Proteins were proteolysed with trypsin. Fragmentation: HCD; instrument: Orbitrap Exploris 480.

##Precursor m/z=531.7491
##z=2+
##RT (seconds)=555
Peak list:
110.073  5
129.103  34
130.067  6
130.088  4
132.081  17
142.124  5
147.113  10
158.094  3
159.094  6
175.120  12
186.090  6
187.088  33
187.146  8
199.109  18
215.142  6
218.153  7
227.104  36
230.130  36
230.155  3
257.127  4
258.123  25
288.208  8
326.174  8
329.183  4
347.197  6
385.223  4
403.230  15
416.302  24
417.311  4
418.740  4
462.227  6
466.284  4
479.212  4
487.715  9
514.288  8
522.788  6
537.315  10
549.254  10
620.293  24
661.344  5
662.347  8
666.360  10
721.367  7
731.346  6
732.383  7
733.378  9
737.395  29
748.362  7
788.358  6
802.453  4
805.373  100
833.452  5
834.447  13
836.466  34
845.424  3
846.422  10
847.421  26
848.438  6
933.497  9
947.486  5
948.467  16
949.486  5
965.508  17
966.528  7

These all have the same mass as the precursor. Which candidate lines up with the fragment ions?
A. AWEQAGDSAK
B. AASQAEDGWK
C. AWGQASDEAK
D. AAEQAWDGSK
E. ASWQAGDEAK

Choose C, AWGQASDEAK. Matched b and y ions by option: 4 for A, 1 for B, 9 for C, 1 for D and 4 for E.

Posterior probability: 0.99
Assigned peaks: 147.113: y1, 218.153: y2, 347.197: y3, 462.227: y4, 549.254: y5, 620.293: y6, 748.362: y7, 805.373: y8, 258.123: b2, 129.103: y1-H2O, 130.088: y1-NH3, 329.183: y3-H2O, 788.358: y8-NH3, 487.715: y9-NH3^2, 230.130: a2, 257.127: GQA internal, 159.094: W immonium